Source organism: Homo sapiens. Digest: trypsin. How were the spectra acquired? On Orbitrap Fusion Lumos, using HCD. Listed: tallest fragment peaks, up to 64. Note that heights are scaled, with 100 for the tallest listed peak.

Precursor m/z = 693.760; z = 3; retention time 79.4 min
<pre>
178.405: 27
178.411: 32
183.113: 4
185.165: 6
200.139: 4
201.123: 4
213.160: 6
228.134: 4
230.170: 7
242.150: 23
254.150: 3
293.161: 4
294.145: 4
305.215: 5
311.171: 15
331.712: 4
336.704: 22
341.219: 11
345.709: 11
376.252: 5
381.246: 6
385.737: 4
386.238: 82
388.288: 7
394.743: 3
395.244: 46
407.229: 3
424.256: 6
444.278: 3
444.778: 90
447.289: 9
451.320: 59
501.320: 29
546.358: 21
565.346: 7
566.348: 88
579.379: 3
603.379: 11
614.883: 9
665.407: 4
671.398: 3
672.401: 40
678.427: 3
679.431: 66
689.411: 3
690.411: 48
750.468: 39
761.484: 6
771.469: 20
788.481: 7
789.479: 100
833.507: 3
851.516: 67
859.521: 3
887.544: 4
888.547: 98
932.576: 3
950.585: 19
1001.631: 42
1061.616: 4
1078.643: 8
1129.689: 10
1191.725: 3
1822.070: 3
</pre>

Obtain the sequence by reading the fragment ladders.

In neutral form, the 3+ precursor at m/z 693.760 has a mass of 2078.258 Da.

With water plus a proton (19.018) as the starting point, the y ladder from the C-terminus reads:
y1 451.320: +432.302 = K(+304.21)
y2 566.348: +115.028 = D
y3 679.431: +113.083 = L/I
y4 750.468: +71.037 = A
y5 851.516: +101.048 = T
y6 950.585: +99.069 = V
y7 1078.643: +128.058 = Q
y8 1191.725: +113.082 = L/I
Last y ion to MH+: 887.54 = an unresolved gap

The b ions, taken from the N-terminus, build up from a proton (1.007):
b1 376.252: +375.245 = A with the terminal +304.21
b2 447.289: +71.037 = A
b3 546.358: +99.069 = V
b4 603.379: +57.021 = G
b5 690.411: +87.032 = S
b6 789.479: +99.068 = V
b7 888.547: +99.068 = V
b8 1001.631: +113.084 = L/I
b9 1129.689: +128.058 = Q

So the match is [TMTpro]-AAVGSVVLQVTALDK[TMTpro], and its mass works out to 2078.260 Da. The mass differences alone cannot distinguish L from I.

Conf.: near certain, 99%
Annotated peaks: internal-VT-H2O = 183.113, internal-VL-CO = 185.165, internal-QV-CO = 200.139, internal-VT = 201.123, internal-VL = 213.160, internal-QV = 228.134, internal-LQ = 242.150, cleaved tag = 305.215, internal-VLQ = 341.219, b1 = 376.252, b2 = 447.289, y1 = 451.320, b3 = 546.358, y2 = 566.348, b4 = 603.379, b5-H2O = 672.401, y3 = 679.431, b5 = 690.411, y4 = 750.468, a6 = 761.484, b6-H2O = 771.469, b6 = 789.479, y5-H2O = 833.507, y5 = 851.516, b7 = 888.547, y6-H2O = 932.576, y6 = 950.585, b8 = 1001.631, y7-NH3 = 1061.616, y7 = 1078.643, b9 = 1129.689, y8 = 1191.725